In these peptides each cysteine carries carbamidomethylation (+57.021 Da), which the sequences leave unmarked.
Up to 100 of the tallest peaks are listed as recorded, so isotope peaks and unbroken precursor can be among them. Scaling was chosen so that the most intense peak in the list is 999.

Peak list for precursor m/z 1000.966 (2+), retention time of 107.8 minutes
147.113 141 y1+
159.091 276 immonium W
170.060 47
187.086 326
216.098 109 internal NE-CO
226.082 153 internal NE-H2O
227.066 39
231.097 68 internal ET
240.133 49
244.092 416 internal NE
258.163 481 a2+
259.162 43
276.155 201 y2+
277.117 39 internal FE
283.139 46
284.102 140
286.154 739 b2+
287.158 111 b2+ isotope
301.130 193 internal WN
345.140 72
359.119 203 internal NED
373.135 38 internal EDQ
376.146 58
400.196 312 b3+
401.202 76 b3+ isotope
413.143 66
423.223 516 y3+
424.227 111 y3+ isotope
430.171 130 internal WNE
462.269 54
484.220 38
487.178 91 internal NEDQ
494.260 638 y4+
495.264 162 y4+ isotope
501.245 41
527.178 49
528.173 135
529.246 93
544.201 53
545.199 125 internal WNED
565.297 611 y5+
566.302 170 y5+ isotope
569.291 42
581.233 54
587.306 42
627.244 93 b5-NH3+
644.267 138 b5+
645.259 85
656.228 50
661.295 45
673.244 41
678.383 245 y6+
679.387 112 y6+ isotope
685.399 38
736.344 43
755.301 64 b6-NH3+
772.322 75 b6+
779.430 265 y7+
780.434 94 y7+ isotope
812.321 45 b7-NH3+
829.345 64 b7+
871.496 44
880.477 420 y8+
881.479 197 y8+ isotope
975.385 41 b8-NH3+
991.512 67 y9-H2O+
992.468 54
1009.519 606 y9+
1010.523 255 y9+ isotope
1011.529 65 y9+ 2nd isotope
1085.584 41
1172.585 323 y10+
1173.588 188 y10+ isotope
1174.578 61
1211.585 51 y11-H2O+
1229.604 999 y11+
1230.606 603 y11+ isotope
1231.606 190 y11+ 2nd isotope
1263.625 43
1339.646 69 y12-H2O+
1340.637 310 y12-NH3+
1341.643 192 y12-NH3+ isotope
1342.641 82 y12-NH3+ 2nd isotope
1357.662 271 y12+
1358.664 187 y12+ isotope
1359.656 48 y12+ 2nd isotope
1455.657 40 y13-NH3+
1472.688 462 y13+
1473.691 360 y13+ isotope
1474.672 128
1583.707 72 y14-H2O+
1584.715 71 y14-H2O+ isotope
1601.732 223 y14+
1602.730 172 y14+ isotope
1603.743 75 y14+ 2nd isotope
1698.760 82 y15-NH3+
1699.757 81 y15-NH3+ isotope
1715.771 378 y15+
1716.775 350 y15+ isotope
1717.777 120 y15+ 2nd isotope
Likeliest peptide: VWNEDQGYETTLAAFEK
ID confidence: very high
Modifications: none
Monoisotopic mass: 1999.9163 Da
Bond coverage: 15 of 16
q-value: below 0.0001
From protein: Glyoxal/methylglyoxal reductase (BATR1942_14645, A0ABM5M157)
Residues: 80-96
Observed mass: 1999.917 Da
Order taken from the database: V1-W2

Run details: In terms of species, the sample is from Bacillus atrophaeus ATCC 9372. Spore proteins briefly migrated on SDS-PAGE, excised as a single band, trypsin digested, and analysed by LC-MS/MS on a Q Exactive HF. Conditions of this sample: strain: ATCC 9372; material: spores; extract: SDS-PAGE single band, trypsin digest. Protease: trypsin. The experiment used Q Exactive HF as its mass spectrometer.